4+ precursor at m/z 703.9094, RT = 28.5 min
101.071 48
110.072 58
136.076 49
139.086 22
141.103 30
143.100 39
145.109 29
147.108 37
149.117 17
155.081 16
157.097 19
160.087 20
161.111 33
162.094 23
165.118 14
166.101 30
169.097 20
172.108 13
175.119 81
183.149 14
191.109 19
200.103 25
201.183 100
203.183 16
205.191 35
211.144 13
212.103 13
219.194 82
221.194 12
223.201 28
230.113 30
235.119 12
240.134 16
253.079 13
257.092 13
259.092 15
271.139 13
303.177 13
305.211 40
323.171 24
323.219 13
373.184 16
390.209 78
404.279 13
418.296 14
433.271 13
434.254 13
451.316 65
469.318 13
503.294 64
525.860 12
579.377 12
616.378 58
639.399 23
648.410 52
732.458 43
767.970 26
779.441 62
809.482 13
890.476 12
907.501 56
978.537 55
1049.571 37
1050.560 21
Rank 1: [+304.2054]-K[+304.2054]VTITGSPAATQAAQYLISQR, 99%
Formula: C110[13C]14H210N34[15N]2O37
Theoretical neutral mass: 2811.6068 Da
Precursor mass error: +0.6 ppm
Intensity explained: 45%
Backbone bonds with an ion: 14 of 20
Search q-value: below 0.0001
Precursor neutral mass: 2811.608 Da
Marked peaks:
- imm(Q), 101.071
- imm(Y), 136.076
- y1, 175.119
- int PAA, 240.134
- int QAA, 271.139
- y2, 303.177
- intact tag, 305.211
- y3-NH3, 373.184
- y3, 390.209
- b3++, 469.318
- y4, 503.294
- b4++, 525.860
- y5, 616.378
- b7-H2O++, 639.399
- b7++, 648.410
- b9++, 732.458
- b10++, 767.970
- y6, 779.441
- y7-NH3, 890.476
- y7, 907.501
- y8, 978.537
- y9, 1049.571

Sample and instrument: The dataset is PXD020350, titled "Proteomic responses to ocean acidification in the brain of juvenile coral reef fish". The sample derives from Acanthochromis polyacanthus. Conditions of this sample: material: whole brain; time: juvenile, 5 weeks old; extract: protein, tryptic peptides, SCX fractionated; mixed channels: control and elevated CO2 (short-term, long-term, inter-generational) for sensitive and tolerant parental phenotypes. Proteolysis: trypsin. For these measurements the instrument was Q Exactive HF.